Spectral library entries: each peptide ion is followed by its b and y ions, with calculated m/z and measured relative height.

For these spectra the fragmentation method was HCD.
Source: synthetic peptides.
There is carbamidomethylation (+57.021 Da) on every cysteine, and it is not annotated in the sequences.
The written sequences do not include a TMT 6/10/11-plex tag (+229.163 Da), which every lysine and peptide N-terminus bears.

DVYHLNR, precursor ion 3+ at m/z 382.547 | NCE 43
- 175.119 : 0.210 "y_1"
- 270.156 : 0.040 "y_4(2+)"
- 289.162 : 0.090 "y_2"
- 345.197 : 1.000 "b_1"
- 402.246 : 0.220 "y_3"
- 444.266 : 0.290 "b_2"
- 539.305 : 0.060 "y_4"
- 607.329 : 0.070 "b_3"
- 702.368 : 0.020 "y_5"

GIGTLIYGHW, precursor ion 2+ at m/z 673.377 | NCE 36
- 205.097 : 0.020 "y_1"
- 287.192 : 0.050 "b_1"
- 342.156 : 0.290 "y_2"
- 399.178 : 0.110 "y_3"
- 400.276 : 0.080 "b_2"
- 457.297 : 0.070 "b_3"
- 558.345 : 0.460 "b_4"
- 562.241 : 0.070 "y_4"
- 571.332 : 0.040 "b_9(2+)"
- 671.429 : 1.000 "b_5"
- 675.325 : 0.020 "y_5"
- 784.513 : 0.700 "b_6"
- 947.576 : 0.260 "b_7"
- 1004.598 : 0.420 "b_8"

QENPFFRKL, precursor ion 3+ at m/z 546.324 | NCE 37
- 120.081 : 0.140 "F immonium"
- 132.102 : 0.050 "y_1"
- 323.234 : 0.020 "y_3(2+)"
- 358.229 : 0.180 "b_1"
- 396.768 : 0.060 "y_4(2+)"
- 487.271 : 0.320 "b_2"
- 489.360 : 0.230 "y_2"
- 518.829 : 0.180 "y_6(2+)"
- 574.806 : 0.100 "b_7(2+)"
- 575.850 : 0.330 "y_7(2+)"
- 601.314 : 1.000 "b_3"
- 640.372 : 0.130 "y_8(2+)"
- 698.367 : 0.050 "b_4"
- 792.529 : 0.030 "y_4"
- 845.435 : 0.110 "b_5"
- 1036.651 : 0.040 "y_6"
- 1279.736 : 0.030 "y_8"

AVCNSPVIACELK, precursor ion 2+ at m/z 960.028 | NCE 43
- 301.207 : 1.000 "b_1"
- 376.276 : 0.540 "y_1"
- 400.276 : 0.470 "b_2"
- 489.360 : 0.320 "y_2"
- 560.306 : 0.300 "b_3"
- 618.402 : 0.120 "y_3"
- 674.349 : 0.380 "b_4"
- 760.394 : 0.040 "y_11(2+)"
- 761.381 : 0.380 "b_5"
- 778.433 : 0.190 "y_4"
- 849.470 : 0.310 "y_5"
- 858.434 : 0.040 "b_6"
- 957.503 : 0.260 "b_7"
- 962.554 : 0.160 "y_6"
- 1070.587 : 0.110 "b_8"
- 1141.624 : 0.050 "b_9"
- 1158.675 : 0.130 "y_8"
- 1245.707 : 0.040 "y_9"

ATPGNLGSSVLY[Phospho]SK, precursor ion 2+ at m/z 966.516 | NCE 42
- 301.207 : 1.000 "b_1"
- 376.276 : 0.340 "y_1"
- 402.255 : 0.810 "b_2"
- 463.308 : 0.360 "y_2"
- 556.329 : 0.080 "b_4"
- 670.372 : 0.260 "b_5"
- 706.337 : 0.180 "y_3"
- 783.456 : 0.070 "b_6"
- 819.422 : 0.170 "y_4"
- 840.478 : 0.050 "b_7"
- 918.490 : 0.050 "y_5"
- 927.510 : 0.050 "b_8"
- 1005.522 : 0.050 "y_6"
- 1014.542 : 0.070 "b_9"
- 1092.554 : 0.030 "y_7"
- 1113.610 : 0.050 "b_10"
- 1149.575 : 0.060 "y_8"
- 1226.694 : 0.030 "b_11"
- 1262.660 : 0.020 "y_9"
- 1530.777 : 0.030 "y_12"

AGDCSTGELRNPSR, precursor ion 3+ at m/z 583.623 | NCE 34
- 175.119 : 0.430 "y_1"
- 301.207 : 0.070 "b_1"
- 358.229 : 0.020 "b_2"
- 359.204 : 0.160 "y_3"
- 371.720 : 1.000 "y_6(2+)"
- 436.241 : 0.020 "y_7(2+)"
- 464.752 : 0.050 "y_8(2+)"
- 473.256 : 0.690 "b_3"
- 515.275 : 0.040 "y_9(2+)"
- 558.791 : 0.030 "y_10(2+)"
- 633.286 : 0.110 "b_4"
- 638.811 : 0.930 "b_10(2+)"
- 695.833 : 0.190 "b_11(2+)"
- 720.318 : 0.080 "b_5"
- 724.831 : 0.080 "y_13(2+)"
- 787.875 : 0.320 "b_13(2+)"
- 821.366 : 0.050 "b_6"
- 878.388 : 0.050 "b_7"
- 1007.430 : 0.160 "b_8"

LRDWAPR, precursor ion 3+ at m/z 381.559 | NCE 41
- 136.589 : 0.020 "y_2(2+)"
- 175.119 : 1.000 "y_1"
- 250.181 : 0.170 "b_2(2+)"
- 272.172 : 0.630 "y_2"
- 307.695 : 0.520 "b_3(2+)"
- 343.209 : 0.280 "y_3"
- 343.254 : 0.230 "b_1"
- 400.734 : 0.070 "b_4(2+)"
- 529.288 : 0.300 "y_4"
- 644.315 : 0.110 "y_5"

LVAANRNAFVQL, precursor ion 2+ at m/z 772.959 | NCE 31
- 132.102 : 0.050 "y_1"
- 260.160 : 0.130 "y_2"
- 343.254 : 0.630 "b_1"
- 359.229 : 0.040 "y_3"
- 427.774 : 0.090 "b_6(2+)"
- 442.323 : 0.320 "b_2"
- 484.796 : 0.100 "b_7(2+)"
- 513.360 : 0.150 "b_3"
- 520.314 : 0.120 "b_8(2+)"
- 584.397 : 0.080 "b_4"
- 593.848 : 0.320 "b_9(2+)"
- 643.383 : 0.610 "b_10(2+)"
- 707.412 : 1.000 "b_11(2+)"
- 1032.558 : 0.130 "y_9"
- 1103.596 : 0.250 "y_10"
- 1186.689 : 0.070 "b_9"
- 1202.664 : 0.300 "y_11"
- 1285.758 : 0.110 "b_10"

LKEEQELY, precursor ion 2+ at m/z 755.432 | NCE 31
- 182.081 : 0.030 "y_1"
- 295.165 : 0.020 "y_2"
- 343.254 : 0.030 "b_1"
- 479.802 : 0.140 "b_4(2+)"
- 543.832 : 0.210 "b_5(2+)"
- 608.353 : 1.000 "b_6(2+)"
- 664.895 : 0.440 "b_7(2+)"
- 700.512 : 0.010 "b_2"
- 829.555 : 0.020 "b_3"
- 958.597 : 0.030 "b_4"
- 1086.656 : 0.020 "b_5"
- 1167.609 : 0.030 "y_7"
- 1215.698 : 0.030 "b_6"